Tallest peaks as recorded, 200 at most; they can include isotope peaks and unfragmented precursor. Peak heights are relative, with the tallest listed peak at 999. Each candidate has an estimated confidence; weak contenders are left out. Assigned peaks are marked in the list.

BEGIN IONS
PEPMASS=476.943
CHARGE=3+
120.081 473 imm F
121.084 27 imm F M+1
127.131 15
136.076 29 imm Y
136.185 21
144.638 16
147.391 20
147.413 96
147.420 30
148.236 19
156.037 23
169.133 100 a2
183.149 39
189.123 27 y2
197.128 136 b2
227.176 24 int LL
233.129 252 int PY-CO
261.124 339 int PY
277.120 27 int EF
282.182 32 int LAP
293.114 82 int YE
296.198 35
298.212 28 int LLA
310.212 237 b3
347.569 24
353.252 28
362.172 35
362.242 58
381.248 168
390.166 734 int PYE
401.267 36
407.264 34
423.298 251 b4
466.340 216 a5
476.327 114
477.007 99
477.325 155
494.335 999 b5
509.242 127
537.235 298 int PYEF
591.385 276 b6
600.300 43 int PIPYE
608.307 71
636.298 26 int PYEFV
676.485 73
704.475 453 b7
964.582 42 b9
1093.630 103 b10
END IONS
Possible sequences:
1) PVLLAPIPYEFVA, probability 0.99
Theoretical neutral mass: 1427.8064 Da | Explained intensity: 80% | Backbone bonds with an ion: 9 of 12 | Observed mass: 1427.807 Da

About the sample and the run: Species in the dataset: Spodoptera frugiperda and Trichoplusia ni. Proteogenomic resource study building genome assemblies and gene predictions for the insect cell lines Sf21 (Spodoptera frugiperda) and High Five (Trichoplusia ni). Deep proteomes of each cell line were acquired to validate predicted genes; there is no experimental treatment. Recorded for this sample: strain: High Five; material: cells; extract: tryptic peptides, high pH reversed-phase prefractionated; method: MaxQuant Andromeda peak list, HCD FTMS. The proteins underwent trypsin digestion. Fragment m/z values are singly charged equivalents where a charge could be assigned, and as recorded otherwise.